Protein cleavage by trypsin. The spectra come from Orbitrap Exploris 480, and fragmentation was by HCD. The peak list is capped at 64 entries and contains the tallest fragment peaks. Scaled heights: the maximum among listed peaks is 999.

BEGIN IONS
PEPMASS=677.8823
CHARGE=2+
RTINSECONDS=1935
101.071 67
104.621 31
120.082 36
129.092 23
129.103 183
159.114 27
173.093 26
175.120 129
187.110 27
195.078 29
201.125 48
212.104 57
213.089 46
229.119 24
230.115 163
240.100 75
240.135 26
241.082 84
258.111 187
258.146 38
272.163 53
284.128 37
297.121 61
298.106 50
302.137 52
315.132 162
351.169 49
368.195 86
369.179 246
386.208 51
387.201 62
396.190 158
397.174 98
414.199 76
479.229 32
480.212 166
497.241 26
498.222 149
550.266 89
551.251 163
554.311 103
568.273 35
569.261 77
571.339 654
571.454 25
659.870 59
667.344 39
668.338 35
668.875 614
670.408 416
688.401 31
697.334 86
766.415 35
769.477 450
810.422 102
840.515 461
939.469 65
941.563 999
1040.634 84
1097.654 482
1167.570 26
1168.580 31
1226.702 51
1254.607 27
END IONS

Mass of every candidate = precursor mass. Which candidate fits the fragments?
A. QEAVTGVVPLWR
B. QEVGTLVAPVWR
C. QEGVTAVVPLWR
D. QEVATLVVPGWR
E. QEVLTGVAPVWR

Option C, QEGVTAVVPLWR. Matches (b and y ions) = 7 for A, 7 for B, 12 for C, 4 for D and 4 for E.

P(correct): 0.99
Assigned peaks: 175.120 [y1]; 571.339 [y4]; 670.408 [y5]; 769.477 [y6]; 840.515 [y7]; 941.563 [y8]; 1040.634 [y9]; 1097.654 [y10]; 1226.702 [y11]; 258.111 [b2]; 315.132 [b3]; 414.199 [b4]; 554.311 [y4-NH3]; 240.100 [b2-H2O]; 241.082 [b2-NH3]; 297.121 [b3-H2O]; 298.106 [b3-NH3]; 396.190 [b4-H2O]; 397.174 [b4-NH3]; 497.241 [b5-H2O]; 498.222 [b5-NH3]; 568.273 [b6-H2O]; 569.261 [b6-NH3]; 667.344 [b7-H2O]; 766.415 [b8-H2O]; 101.071 [a1]; 230.115 [a2]; 386.208 [a4]; 668.875 [p-H2O++]; 173.093 [TA internal]; 201.125 [VT internal]; 240.135 [GVT-H2O internal]; 258.146 [GVT internal]; 272.163 [VTA internal]
Probable second peptide in the scan: VSDLELFYPDR/2 at m/z 677.34, with 187.110 [b2]; 302.137 [b3]; 387.201 [y3]; 550.266 [y4]; 697.334 [y5]; 810.422 [y6]; 939.469 [y7]; 1167.570 [y9]; 1254.607 [y10]